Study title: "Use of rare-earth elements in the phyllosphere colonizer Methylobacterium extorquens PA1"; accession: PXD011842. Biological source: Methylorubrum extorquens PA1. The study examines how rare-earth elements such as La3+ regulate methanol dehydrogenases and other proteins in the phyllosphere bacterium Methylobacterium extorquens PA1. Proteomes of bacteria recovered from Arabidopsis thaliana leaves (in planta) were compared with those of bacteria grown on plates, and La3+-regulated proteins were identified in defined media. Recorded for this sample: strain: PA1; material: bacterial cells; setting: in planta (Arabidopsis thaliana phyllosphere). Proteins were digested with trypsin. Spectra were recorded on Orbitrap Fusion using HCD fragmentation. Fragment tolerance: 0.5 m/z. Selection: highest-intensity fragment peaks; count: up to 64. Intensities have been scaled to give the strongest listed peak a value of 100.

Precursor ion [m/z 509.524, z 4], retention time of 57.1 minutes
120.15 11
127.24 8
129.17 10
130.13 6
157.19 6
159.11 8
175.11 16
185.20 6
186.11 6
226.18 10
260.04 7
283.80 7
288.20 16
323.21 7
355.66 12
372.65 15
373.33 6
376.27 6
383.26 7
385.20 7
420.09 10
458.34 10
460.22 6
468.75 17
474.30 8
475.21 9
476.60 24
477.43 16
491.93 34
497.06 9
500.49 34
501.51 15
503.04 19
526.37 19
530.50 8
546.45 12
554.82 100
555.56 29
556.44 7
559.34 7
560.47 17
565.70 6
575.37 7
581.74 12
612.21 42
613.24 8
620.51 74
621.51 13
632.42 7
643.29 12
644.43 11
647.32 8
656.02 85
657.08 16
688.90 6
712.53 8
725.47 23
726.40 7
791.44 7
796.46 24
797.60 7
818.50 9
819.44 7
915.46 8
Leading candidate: KPDGDVLAMGVIEEIHRR
Reliability: 99%
Modified residues: none
Chemical formula: C87H147N27O27S
Calculated mass: 2034.0680 Da
Measured neutral mass: 2034.067 Da
Ions assigned:
554.82	y9(2+)
656.02	y11(2+)
620.51	y10(2+)
612.21	b6
796.46	b8
725.47	b7
526.37	y8(2+)
175.11	y1
226.18	b2
712.53	y12(2+)
613.24	b6 isotope
323.21	b3-18
726.40	b7 isotope
797.60	b8 isotope
157.19	y1-18